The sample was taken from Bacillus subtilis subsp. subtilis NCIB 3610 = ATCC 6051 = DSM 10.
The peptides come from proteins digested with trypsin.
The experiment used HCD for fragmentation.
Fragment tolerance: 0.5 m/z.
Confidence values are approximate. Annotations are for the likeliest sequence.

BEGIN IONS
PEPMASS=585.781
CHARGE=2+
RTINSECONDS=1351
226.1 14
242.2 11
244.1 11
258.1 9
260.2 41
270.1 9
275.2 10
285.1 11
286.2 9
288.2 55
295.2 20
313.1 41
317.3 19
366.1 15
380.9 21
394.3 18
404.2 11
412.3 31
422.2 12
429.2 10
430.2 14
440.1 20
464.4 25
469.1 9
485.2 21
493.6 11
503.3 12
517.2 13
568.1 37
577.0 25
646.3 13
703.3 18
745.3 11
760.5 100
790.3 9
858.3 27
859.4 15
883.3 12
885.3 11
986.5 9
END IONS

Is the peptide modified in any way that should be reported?
The answer is no.

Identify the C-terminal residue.
K = lysine.

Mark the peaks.
260.2  y2 +IK
503.3  y4 +QD
790.3  y6 +TW
244.1  b2 +EN
380.9  b3 +H
242.2  y2-H2O
485.2  y4-H2O
226.1  b2-H2O
464.4  y7++ or b4-H2O
577.0  p-H2O++

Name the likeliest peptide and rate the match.
ENHTWQDIK
Assignment confidence: 99%

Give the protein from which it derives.
8-amino-7-oxononanoate synthase 1 (kbl, O31777), residues 17 to 25.

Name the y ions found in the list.
y2, y4 and y6.